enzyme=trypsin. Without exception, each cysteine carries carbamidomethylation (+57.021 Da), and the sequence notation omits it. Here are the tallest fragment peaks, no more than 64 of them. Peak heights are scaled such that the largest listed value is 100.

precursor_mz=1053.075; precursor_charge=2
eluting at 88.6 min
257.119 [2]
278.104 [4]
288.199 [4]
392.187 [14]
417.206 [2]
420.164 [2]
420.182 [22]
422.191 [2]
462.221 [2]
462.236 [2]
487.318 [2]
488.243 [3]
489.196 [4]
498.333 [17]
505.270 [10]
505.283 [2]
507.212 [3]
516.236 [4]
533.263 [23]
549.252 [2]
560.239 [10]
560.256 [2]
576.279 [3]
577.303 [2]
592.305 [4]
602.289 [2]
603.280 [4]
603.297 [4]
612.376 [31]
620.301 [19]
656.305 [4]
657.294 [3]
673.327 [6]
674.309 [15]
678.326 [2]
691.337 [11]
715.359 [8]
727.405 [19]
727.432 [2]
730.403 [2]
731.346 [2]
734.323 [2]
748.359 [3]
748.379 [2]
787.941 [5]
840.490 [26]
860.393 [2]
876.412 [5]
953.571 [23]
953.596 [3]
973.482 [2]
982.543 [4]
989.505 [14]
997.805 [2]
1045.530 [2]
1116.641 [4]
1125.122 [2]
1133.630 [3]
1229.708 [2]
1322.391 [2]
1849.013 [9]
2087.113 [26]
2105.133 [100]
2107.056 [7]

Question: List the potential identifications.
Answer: AANYLSAGQLYLLDNPLLR
Estimated confidence: 99%

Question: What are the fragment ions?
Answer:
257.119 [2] [b_3]
278.104 [4] [?]
288.199 [4] [y_2]
392.187 [14] [a_4]
417.206 [2] [?]
420.164 [2] [?]
420.182 [22] [b_4]
422.191 [2] [?]
462.221 [2] [?]
462.236 [2] [?]
487.318 [2] [?]
488.243 [3] [?]
489.196 [4] [?]
498.333 [17] [y_4]
505.270 [10] [a_5]
505.283 [2] [?]
507.212 [3] [?]
516.236 [4] [b_5-NH3]
533.263 [23] [b_5]
549.252 [2] [?]
560.239 [10] [?]
560.256 [2] [?]
576.279 [3] [?]
577.303 [2] [?]
592.305 [4] [a_6]
602.289 [2] [b_6-H2O]
603.280 [4] [b_6-NH3]
603.297 [4] [?]
612.376 [31] [y_5]
620.301 [19] [b_6]
656.305 [4] [?]
657.294 [3] [?]
673.327 [6] [b_7-H2O]
674.309 [15] [b_7-NH3]
678.326 [2] [?]
691.337 [11] [b_7]
715.359 [8] [?]
727.405 [19] [y_6]
727.432 [2] [?]
730.403 [2] [?]
731.346 [2] [b_8-NH3]
734.323 [2] [?]
748.359 [3] [b_8]
748.379 [2] [?]
787.941 [5] [?]
840.490 [26] [y_7]
860.393 [2] [?]
876.412 [5] [b_9]
953.571 [23] [y_8]
953.596 [3] [?]
973.482 [2] [?]
982.543 [4] [?]
989.505 [14] [b_10]
997.805 [2] [?]
1045.530 [2] [?]
1116.641 [4] [y_9]
1125.122 [2] [?]
1133.630 [3] [?]
1229.708 [2] [y_10]
1322.391 [2] [?]
1849.013 [9] [y_16]
2087.113 [26] [?]
2105.133 [100] [precursor]
2107.056 [7] [?]

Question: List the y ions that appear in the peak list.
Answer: y2, y4, y5, y6, y7, y8, y9, y10 and y16.